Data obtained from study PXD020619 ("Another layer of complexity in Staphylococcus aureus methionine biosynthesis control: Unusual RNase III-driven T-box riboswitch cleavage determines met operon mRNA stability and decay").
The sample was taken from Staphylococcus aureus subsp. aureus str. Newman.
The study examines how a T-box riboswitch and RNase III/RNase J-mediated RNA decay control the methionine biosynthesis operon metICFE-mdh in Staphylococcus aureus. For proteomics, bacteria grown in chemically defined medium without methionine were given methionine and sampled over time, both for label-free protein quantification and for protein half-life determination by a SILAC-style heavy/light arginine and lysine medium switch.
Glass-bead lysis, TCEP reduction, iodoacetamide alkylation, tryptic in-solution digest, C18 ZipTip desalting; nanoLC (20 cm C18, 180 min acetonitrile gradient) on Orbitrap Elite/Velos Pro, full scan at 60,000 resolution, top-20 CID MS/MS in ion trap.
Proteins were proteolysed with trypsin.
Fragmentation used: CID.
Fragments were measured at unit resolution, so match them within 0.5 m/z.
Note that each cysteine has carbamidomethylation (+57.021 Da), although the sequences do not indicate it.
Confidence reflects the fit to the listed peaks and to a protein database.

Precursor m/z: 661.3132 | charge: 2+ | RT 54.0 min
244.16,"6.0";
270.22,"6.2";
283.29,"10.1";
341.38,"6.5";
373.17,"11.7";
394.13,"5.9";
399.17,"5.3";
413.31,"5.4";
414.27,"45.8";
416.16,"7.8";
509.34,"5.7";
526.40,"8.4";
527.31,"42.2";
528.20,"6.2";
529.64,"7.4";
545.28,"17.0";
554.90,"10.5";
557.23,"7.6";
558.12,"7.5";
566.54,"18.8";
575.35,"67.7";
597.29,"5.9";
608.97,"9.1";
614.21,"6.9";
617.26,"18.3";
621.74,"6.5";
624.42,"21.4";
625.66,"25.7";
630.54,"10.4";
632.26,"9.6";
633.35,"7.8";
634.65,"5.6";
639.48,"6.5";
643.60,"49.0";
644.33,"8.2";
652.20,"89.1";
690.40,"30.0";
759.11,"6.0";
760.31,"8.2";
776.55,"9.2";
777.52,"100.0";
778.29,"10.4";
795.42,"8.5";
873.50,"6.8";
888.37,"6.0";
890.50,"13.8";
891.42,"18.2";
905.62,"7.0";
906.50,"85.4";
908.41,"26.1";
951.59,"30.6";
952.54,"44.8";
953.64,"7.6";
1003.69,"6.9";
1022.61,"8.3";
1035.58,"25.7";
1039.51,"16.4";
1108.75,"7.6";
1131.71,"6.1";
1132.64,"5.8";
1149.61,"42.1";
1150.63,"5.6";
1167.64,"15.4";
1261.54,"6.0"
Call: ATNEESYLMQK(+8) [99%]
Modifications: a heavy SILAC label on K11
Elemental formula: C49[13C]6H88N12[15N]2O21S
Bonds covered: 9 of 10
Protein's organism: Staphylococcus aureus
Precursor neutral mass: 1320.612 Da
Ions assigned:
ion	m/z
y6	777.52
precursor-H2O^2	652.20
y7	906.50
y9^2	575.35
y3	414.27
y4	527.31
y9	1149.61
y5	690.40
b8	908.41
y8	1035.58
y9-H2O^2	566.54
b8-NH3	891.42
b5	545.28
b9	1039.51
b10	1167.64
b8-H2O	890.50
y2	283.29
b6	632.26
b7	795.42
b4	416.16
b6-H2O	614.21
b3-NH3	270.22
y9-H2O	1131.71
b4-NH3	399.17